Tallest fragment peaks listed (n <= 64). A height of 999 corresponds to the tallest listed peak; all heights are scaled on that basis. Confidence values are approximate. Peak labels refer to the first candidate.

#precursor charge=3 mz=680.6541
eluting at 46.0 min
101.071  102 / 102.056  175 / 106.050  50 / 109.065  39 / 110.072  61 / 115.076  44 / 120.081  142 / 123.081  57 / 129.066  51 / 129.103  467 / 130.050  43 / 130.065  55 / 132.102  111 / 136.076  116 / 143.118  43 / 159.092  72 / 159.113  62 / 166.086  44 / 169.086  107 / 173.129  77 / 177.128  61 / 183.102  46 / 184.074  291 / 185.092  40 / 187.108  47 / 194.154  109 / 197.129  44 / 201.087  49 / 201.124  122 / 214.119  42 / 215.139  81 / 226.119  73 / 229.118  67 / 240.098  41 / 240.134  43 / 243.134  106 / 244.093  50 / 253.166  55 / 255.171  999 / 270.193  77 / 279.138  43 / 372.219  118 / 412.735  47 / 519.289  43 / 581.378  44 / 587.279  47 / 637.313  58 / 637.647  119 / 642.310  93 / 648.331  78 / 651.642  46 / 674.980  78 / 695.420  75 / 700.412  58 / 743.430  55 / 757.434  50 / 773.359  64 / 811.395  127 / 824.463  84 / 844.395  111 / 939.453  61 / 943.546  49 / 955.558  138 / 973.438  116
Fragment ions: 106.05 = y1 | 519.29 = y4 | 648.33 = y5 | 811.40 = y6 | 939.45 = y7 | 642.31 = y15^3 | 587.28 = b5 | 773.36 = b6 | 844.40 = b7 | 973.44 = b8 | 674.98 = precursor-17^3 | 101.07 = imm(Q) | 102.06 = imm(E) | 136.08 = imm(Y) | 159.09 = imm(W)
Match: DDRVTWAEQQYEKERS
Confidence: 99%
Mods: none; Monoisotopic mass: 2038.9344 Da; Error: +3.0 ppm; Matched intensity: 22%; Bond coverage: 10 of 15; Observed mass: 2038.940 Da

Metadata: Species: Mus musculus. Peptidome map of seven metabolically active mouse tissues (liver, muscle, ileum, brain, pancreas, epididymal and subcutaneous fat) from four diabetes-research mouse groups: leptin receptor-deficient db/db versus db/+ on C57BL/KS, and C57BL/6J on low-fat versus high-fat diet, with 12 animals per group. The data were used to train a machine learning model that ranks candidate bioactive peptides, some of which were then tested for function. Conditions of this sample: material: brain; strain: C57BL/KS; genotype: Lepr db/+; health: lean control; time: age 15 weeks. The peptides went into the measurement without being digested by a protease. Peptides were fragmented with HCD.